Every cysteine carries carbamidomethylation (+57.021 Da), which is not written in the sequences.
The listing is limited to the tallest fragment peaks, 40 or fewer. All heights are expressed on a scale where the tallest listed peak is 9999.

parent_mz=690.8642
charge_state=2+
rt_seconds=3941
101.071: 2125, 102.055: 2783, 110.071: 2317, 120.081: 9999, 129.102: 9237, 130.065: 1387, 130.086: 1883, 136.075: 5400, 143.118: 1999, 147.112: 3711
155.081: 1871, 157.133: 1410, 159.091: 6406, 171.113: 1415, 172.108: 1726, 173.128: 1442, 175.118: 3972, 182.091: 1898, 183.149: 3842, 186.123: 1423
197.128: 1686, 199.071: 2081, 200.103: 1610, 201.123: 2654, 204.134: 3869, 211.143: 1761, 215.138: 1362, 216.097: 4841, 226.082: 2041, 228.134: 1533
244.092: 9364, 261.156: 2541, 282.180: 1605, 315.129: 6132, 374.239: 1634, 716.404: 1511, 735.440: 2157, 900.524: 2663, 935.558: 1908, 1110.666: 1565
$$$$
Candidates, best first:
1) NEAMTVFTLLNK	0.99
Mods: none; Calculated mass: 1379.7119 Da; Error: +1.4 ppm; Protein's organism: Phaeodactylum tricornutum; Precursor neutral mass: 1379.714 Da; Order not fixed by the main ion series: N1-E2, T5-V6, F7-L9
Fragment ions: {"Imm-E": 102.055, "Imm-F": 120.081, "y1-H2O": 129.102, "y1-NH3": 130.086, "y1": 147.112, "a2": 216.097, "b2-H2O": 226.082, "b2": 244.092, "y2": 261.156, "b3": 315.129, "y3": 374.239, "y6": 735.440, "y8": 935.558}

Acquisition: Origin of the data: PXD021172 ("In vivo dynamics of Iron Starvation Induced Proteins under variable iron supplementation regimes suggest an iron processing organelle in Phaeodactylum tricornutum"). Sample: Phaeodactylum tricornutum. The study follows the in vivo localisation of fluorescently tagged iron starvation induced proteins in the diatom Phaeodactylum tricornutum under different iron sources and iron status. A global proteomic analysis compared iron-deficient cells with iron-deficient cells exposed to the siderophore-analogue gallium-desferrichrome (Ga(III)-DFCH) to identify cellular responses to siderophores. Experimental condition: material: cells. Proteins were digested with trypsin. MS instrument: Q Exactive Plus.